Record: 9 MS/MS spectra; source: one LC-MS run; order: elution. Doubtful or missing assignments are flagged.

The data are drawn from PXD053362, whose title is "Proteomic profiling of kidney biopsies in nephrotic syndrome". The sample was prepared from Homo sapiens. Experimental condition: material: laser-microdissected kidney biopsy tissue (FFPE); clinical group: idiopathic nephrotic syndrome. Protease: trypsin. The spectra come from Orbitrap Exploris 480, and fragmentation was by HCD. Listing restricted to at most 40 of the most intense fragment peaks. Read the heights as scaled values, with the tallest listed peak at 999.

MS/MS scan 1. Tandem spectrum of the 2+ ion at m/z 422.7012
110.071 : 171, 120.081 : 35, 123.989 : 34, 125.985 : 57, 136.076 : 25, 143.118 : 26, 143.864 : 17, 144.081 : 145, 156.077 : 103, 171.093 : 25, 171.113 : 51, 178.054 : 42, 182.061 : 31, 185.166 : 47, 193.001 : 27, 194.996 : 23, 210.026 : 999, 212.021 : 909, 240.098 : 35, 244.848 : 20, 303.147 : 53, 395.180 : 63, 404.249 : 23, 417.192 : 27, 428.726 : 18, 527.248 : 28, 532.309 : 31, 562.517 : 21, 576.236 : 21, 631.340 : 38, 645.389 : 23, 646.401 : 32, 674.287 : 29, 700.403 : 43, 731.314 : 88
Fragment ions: 156.077 (y_1 +H) | 303.147 (y_2 +F) | 417.192 (y_3 +N) | 674.287 (y_5 +EQ) | 731.314 (y_6 +G) | 171.113 (b_2 +LG) | 143.118 (a_2) | 110.071 (imm H) | 120.081 (imm F)
Proposed peptide: LGEQNFH
Chance of being right: 0.80
Runners-up: something else [0.20]

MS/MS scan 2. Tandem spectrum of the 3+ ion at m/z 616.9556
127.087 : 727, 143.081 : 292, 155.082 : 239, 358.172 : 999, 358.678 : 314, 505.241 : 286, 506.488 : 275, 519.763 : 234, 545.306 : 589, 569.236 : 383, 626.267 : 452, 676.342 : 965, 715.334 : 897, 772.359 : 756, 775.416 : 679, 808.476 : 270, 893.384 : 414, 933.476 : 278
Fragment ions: 505.241 (y_5) | 715.334 (y_7 +PP(+15.99)) | 358.172 (y_7++) | 772.359 (y_8 +G) | 155.082 (b_2 +GP) | 569.236 (b_6) | 626.267 (b_7 +G) | 893.384 (b_10 +PP(+15.99)G) | 127.087 (a_2)
Proposed peptide: GPP(+15.99)GPM(+15.99)GPP(+15.99)GLAGPP(+15.99)GESGR
Chance of being right: 0.20
Runners-up: GPP(+15.99)GP(+15.99)MGPP(+15.99)GLAGPP(+15.99)GESGR [0.10]; something else [0.70]
Localization is not certain.

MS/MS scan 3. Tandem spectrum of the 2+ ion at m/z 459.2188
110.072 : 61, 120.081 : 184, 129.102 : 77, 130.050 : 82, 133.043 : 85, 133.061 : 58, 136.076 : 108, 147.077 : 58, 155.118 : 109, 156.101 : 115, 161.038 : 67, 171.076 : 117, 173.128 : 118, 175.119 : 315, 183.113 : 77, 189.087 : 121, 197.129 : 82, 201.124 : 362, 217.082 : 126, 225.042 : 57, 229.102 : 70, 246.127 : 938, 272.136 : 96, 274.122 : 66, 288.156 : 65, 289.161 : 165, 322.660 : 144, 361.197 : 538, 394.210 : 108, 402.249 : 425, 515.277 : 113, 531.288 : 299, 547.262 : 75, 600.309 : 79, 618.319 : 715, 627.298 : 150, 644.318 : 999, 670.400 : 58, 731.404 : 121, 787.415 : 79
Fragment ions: 175.119 (y_1 +R) | 361.197 (y_2 +W) | 547.262 (y_4 +AD) | 644.318 (y_5 +P) | 322.660 (y_5++) | 274.122 (b_2 +C(+57.02)I) | 133.043 (a_1) | 246.127 (a_2)
Proposed peptide: C(+57.02)IPADWR
Chance of being right: 0.90
Precursor error: +0.6 ppm
Bonds covered: 4 of 6
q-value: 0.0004

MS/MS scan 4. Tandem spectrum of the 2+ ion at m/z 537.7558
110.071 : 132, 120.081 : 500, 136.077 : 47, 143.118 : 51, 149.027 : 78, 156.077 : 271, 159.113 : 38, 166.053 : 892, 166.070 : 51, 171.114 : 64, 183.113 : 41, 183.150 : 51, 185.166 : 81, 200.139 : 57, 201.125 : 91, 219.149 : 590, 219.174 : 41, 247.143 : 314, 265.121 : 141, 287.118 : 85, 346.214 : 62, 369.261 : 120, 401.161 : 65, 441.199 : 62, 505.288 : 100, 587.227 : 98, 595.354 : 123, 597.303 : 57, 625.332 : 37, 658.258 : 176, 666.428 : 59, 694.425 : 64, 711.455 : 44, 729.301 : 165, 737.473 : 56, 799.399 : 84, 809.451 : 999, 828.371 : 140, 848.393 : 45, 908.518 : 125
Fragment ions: 156.077 (y_1 +H) | 287.118 (y_2 +M) | 401.161 (y_3 +N) | 587.227 (y_5 +GE) | 658.258 (y_6 +A) | 729.301 (y_7 +A) | 828.371 (y_8 +V) | 247.143 (b_2 +FV) | 346.214 (b_3 +V) | 219.149 (a_2) | 143.118 (int. VA-CO) | 171.114 (int. VA) | 110.071 (imm H) | 120.081 (imm F)
Proposed peptide: FVVAAGENMH
Chance of being right: 0.99
Precursor error: +0.6 ppm
Bonds covered: 7 of 9
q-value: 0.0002

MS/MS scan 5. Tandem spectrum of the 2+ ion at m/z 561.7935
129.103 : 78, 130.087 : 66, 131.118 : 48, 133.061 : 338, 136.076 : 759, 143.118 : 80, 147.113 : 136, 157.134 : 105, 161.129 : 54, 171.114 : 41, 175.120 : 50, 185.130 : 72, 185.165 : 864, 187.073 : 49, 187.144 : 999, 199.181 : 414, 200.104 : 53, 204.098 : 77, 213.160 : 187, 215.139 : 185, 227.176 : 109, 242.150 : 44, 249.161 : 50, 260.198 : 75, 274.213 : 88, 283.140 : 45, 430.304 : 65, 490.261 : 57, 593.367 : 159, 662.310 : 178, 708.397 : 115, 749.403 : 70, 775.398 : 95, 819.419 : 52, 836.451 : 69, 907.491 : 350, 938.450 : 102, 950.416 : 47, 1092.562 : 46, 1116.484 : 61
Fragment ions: 175.120 (y_1 +R) | 490.261 (y_4 +VSE) | 662.310 (y_6 +GD) | 775.398 (y_7 +L) | 938.450 (y_8 +Y) | 185.130 (b_2 +AL) | 819.419 (b_8) | 157.134 (a_2) | 136.076 (imm Y)
Proposed peptide: ALYLGDVSER
Chance of being right: 0.90
Precursor error: +0.7 ppm
Bonds covered: 6 of 9
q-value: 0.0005

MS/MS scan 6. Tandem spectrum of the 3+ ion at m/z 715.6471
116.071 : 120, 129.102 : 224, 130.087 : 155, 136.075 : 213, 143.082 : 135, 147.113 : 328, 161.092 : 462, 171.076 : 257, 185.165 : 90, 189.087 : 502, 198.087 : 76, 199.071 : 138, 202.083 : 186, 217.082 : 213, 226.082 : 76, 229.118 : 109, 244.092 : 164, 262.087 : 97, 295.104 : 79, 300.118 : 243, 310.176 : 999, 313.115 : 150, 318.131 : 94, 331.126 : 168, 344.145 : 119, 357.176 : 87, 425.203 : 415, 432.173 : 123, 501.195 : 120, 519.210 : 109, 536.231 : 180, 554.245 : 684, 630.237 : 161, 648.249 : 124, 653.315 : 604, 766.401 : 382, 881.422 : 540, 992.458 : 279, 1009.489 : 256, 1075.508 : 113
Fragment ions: 147.113 (y_1 +K) | 310.176 (y_2 +Y) | 425.203 (y_3 +D) | 554.245 (y_4 +E) | 653.315 (y_5 +V) | 766.401 (y_6 +L) | 881.422 (y_7 +D) | 1009.489 (y_8 +Q) | 189.087 (b_2 +TS) | 318.131 (b_3 +Q(+0.98)) | 432.173 (b_4 +N) | 519.210 (b_5 +S) | 648.249 (b_6 +E) | 129.102 (y_1-H2O) | 130.087 (y_1-NH3) | 536.231 (y_4-H2O) | 992.458 (y_8-NH3) | 171.076 (b_2-H2O) | 300.118 (b_3-H2O) | 501.195 (b_5-H2O) | 630.237 (b_6-H2O) | 161.092 (a_2) | 199.071 (int. SQ(+0.98)-H2O) | 202.083 (int. NS) | 217.082 (int. SQ(+0.98)) | 229.118 (int. DL) | 244.092 (int. Q(+0.98)N) | 262.087 (int. NM(+15.99)) | 313.115 (int. SQ(+0.98)N-H2O) | 331.126 (int. SQ(+0.98)N) | 344.145 (int. VED) | 357.176 (int. ELN) | 136.075 (imm Y)
Proposed peptide: TSQ(+0.98)NSELNNM(+15.99)QDLVEDYK
Chance of being right: 0.95
Precursor error: -1.0 ppm
Bonds covered: 13 of 17
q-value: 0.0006

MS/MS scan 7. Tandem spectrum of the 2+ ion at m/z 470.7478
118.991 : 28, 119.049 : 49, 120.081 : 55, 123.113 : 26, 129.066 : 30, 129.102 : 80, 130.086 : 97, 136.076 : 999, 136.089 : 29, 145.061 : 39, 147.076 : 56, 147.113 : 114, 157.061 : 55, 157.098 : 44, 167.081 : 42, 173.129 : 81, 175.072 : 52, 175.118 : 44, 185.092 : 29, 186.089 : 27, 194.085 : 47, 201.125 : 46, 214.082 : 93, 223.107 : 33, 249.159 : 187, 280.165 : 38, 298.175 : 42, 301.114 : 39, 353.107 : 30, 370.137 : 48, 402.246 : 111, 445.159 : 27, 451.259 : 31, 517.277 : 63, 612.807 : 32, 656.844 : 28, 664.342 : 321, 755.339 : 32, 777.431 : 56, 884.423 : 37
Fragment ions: 175.118 (y_1 +R) | 402.246 (y_3 +VQ) | 517.277 (y_4 +D) | 664.342 (y_5 +F) | 777.431 (y_6 +L) | 249.159 (a_2) | 120.081 (imm F) | 136.076 (imm Y)
Proposed peptide: YLFDVQR
Chance of being right: 0.98
Precursor error: -0.4 ppm
Bonds covered: 5 of 6
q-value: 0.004

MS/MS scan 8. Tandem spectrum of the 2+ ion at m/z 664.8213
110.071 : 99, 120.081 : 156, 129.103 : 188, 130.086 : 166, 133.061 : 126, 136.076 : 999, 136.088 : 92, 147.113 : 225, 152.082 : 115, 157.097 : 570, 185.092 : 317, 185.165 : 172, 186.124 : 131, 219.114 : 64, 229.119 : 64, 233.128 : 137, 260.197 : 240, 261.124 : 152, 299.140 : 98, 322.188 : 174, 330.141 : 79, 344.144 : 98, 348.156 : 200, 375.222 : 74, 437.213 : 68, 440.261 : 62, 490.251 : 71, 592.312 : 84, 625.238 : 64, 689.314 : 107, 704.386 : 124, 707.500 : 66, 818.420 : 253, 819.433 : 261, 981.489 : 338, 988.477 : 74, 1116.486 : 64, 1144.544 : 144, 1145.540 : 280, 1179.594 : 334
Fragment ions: 147.113 (y_1 +K) | 260.197 (y_2 +L) | 375.222 (y_3 +D) | 490.251 (y_4 +D) | 704.386 (y_6 +TI) | 818.420 (y_7 +N) | 981.489 (y_8 +Y) | 1144.544 (y_9 +Y) | 185.092 (b_2 +SP) | 348.156 (b_3 +Y) | 129.103 (y_1-H2O) | 130.086 (y_1-NH3) | 330.141 (b_3-H2O) | 157.097 (a_2) | 229.119 (int. ID) | 233.128 (int. PY-CO) | 261.124 (int. PY) | 344.144 (int. IDD) | 136.076 (imm Y)
Proposed peptide: SPYYNTIDDLK
Chance of being right: 0.99
Precursor error: -1.2 ppm
Bonds covered: 8 of 10
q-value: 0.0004

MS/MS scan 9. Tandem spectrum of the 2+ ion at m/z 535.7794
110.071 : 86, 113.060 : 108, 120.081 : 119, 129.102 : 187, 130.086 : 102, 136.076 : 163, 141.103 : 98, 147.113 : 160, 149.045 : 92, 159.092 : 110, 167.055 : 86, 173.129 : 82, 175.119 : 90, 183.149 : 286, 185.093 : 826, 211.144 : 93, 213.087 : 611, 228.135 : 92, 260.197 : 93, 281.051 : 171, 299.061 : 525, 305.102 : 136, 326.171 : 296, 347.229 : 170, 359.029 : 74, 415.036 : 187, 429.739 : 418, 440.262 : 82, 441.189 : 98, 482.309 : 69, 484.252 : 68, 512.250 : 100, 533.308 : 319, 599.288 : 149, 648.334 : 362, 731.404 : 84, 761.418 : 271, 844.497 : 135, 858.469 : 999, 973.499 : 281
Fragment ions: 147.113 (y_1 +K) | 260.197 (y_2 +L) | 347.229 (y_3 +S) | 533.308 (y_4 +W) | 648.334 (y_5 +D) | 761.418 (y_6 +I) | 858.469 (y_7 +P) | 429.739 (y_7++) | 973.499 (y_8 +D) | 213.087 (b_2 +PD) | 129.102 (y_1-H2O) | 130.086 (y_1-NH3) | 185.093 (a_2) | 183.149 (int. PI-CO) | 211.144 (int. PI) | 326.171 (int. DPI) | 512.250 (int. PIDW) | 159.092 (imm W)
Proposed peptide: PDPIDWSLK
Chance of being right: 0.99
Precursor error: -0.2 ppm
Bonds covered: 8 of 8
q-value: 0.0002